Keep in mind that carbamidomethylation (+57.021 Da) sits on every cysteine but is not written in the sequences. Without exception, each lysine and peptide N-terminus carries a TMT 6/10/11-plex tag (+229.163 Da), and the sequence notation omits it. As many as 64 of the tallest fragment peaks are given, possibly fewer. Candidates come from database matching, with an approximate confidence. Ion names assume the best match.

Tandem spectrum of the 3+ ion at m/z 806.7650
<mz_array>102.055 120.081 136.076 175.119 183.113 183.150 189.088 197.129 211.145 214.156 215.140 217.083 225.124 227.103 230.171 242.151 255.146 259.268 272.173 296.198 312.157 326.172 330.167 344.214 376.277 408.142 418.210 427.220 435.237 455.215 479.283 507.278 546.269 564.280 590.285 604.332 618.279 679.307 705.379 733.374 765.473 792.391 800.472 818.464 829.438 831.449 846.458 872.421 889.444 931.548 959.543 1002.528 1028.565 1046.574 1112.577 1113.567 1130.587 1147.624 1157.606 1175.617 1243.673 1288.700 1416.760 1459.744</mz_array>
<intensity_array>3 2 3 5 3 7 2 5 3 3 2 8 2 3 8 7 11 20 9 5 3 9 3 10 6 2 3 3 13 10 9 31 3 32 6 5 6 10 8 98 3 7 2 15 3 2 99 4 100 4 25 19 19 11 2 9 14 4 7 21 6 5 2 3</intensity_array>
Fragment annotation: 175.119 [y1]; 272.173 [y2]; 435.237 [y3]; 564.280 [y4]; 679.307 [y5]; 792.391 [y6]; 889.444 [y7]; 1002.528 [y8]; 1130.587 [y9]; 1243.673 [y10]; 1459.744 [y12]; 344.214 [b1]; 507.278 [b2]; 604.332 [b3]; 733.374 [b4]; 846.458 [b5]; 959.543 [b6]; 1046.574 [b7]; 1175.617 [b8]; 1288.700 [b9]; 1416.760 [b10]; 255.146 [y2-NH3]; 418.210 [y3-NH3]; 546.269 [y4-H2O]; 872.421 [y7-NH3]; 1112.577 [y9-H2O]; 1113.567 [y9-NH3]; 829.438 [b5-NH3]; 1028.565 [b7-H2O]; 1157.606 [b8-H2O]; 479.283 [a2]; 705.379 [a4]; 818.464 [a5]; 931.548 [a6]; 1147.624 [a8]; 183.150 [internal-IP-CO]; 189.088 [internal-SE-CO]; 211.145 [internal-IP]; 214.156 [internal-LQ-CO]; 217.083 [internal-SE]; 227.103 [internal-PE]; 242.151 [internal-LQ]; 312.157 [internal-ISE-H2O]; 326.172 [internal-PLD]; 330.167 [internal-ISE]; 408.142 [internal-DEY]; 455.215 [internal-PLDE]; 618.279 [internal-PLDEY]; 102.055 [imm. E]; 136.076 [imm. Y]; 230.171 [whole tag]
Best hit: NYPELISELQIPLDEYPR
Match confidence: 0.99
Theoretical neutral mass: 2417.2681 Da; Precursor error: +2.1 ppm; Share of listed intensity explained: 92%; Backbone bonds with an ion: 17 of 17; Organism: Bacillus subtilis

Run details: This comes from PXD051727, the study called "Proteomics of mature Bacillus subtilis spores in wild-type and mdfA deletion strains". Organism(s): Bacillus subtilis PY79. Sample conditions: strain: PY79; material: mature spores; extract: high pH reversed-phase peptide fraction; fraction: 3. Protease for the digest: trypsin. Run on Orbitrap Fusion.